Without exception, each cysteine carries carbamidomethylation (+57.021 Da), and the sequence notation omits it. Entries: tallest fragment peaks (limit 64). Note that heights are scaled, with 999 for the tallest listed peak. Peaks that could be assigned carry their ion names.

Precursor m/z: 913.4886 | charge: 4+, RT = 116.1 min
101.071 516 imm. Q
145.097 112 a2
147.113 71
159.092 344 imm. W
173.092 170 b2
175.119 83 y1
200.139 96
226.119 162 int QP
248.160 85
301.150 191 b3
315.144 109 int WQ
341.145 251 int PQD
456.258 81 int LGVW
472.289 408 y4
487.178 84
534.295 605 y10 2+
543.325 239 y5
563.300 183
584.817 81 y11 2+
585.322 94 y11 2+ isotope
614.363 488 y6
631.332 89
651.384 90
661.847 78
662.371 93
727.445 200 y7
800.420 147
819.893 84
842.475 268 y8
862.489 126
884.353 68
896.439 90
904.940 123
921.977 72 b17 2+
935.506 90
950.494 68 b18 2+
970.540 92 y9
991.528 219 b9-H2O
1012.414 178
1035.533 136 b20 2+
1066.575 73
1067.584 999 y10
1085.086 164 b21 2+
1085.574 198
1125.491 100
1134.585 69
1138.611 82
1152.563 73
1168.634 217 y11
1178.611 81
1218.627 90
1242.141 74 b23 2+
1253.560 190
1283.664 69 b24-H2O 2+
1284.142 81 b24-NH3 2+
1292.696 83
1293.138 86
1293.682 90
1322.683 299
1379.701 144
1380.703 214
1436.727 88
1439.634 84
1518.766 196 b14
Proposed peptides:
1. TAQPIITFHDGHSIPQVGLGVWQTPQDIAAPTVR, 0.90
Modified residues: none; Calculated monoisotopic mass: 3649.9005 Da; Error: +6.8 ppm; Share of listed intensity explained: 64%; Backbone bonds with an ion: 16 of 33; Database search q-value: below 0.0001; Measured neutral mass: 3649.925 Da; Residues the ladder does not order: T1-A2, P4-I14, P15-V17, L19-G20, W22-Q23, P31-V33
Likely also present: FGIAWGALGAAEDCYAR/2 at m/z 914.43, with 884.353 y7, 1012.414 y9, 1253.560 y12, 1439.634 y13

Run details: Digestion protease: trypsin. The fragmentation method was HCD, and the measurements were made on Orbitrap Exploris 480.